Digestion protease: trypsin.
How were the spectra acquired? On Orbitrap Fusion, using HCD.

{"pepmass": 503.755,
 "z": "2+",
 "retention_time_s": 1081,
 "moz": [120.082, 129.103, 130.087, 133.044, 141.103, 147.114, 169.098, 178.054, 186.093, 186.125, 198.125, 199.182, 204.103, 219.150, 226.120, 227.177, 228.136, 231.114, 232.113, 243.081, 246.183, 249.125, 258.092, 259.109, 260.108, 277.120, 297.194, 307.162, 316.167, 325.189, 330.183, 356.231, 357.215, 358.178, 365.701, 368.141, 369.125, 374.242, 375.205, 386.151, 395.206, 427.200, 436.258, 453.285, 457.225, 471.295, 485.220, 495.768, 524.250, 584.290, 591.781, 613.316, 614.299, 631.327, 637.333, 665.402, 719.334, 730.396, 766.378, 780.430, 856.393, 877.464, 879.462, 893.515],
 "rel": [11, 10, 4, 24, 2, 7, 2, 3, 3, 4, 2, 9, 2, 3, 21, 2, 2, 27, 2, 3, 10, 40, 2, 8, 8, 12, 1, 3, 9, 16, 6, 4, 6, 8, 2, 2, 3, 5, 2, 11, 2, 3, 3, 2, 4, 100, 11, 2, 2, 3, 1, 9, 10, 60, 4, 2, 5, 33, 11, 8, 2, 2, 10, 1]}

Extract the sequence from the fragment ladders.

Precursor m/z 503.755, charge 2+, neutral mass 1005.495 Da.

Take water plus a proton (19.018) as the start and read the y series from the C-terminus:
y1 147.114: +128.096 = K
y2 246.183: +99.069 = V
y3 374.242: +128.059 = Q
y4 471.295: +97.053 = P
y5 631.327: +160.032 = C(+57.02)
y6 730.396: +99.069 = V
y7 877.464: +147.068 = F
Difference between MH+ and the last y ion: 129.04 = E

matched_peptide = EFVC[Carbamidomethyl]PQVK; calculated_mass = 1005.495 Da.

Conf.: 99%
Ions assigned: y1 = 147.114 | y2 = 246.183 | y3 = 374.242 | y4 = 471.295 | y5 = 631.327 | y5++ = 316.167 | y6 = 730.396 | y6++ = 365.701 | y7 = 877.464 | b2 = 277.120 | y1-H2O = 129.103 | y1-NH3 = 130.087 | y3-H2O = 356.231 | y3-NH3 = 357.215 | y4-H2O = 453.285 | y5-NH3 = 614.299 | b2-H2O = 259.109 | b3-H2O = 358.178 | a2 = 249.125 | internal PQ-CO = 198.125 | internal PQ = 226.120 | internal QV = 228.136 | internal VC[Carbamidomethyl]-CO = 232.113 | internal C[Carbamidomethyl]P = 258.092 | internal VC[Carbamidomethyl] = 260.108 | internal PQV = 325.189 | internal C[Carbamidomethyl]PQ = 386.151 | internal VC[Carbamidomethyl]PQ = 485.220 | immonium F = 120.082 | immonium C(cam) = 133.044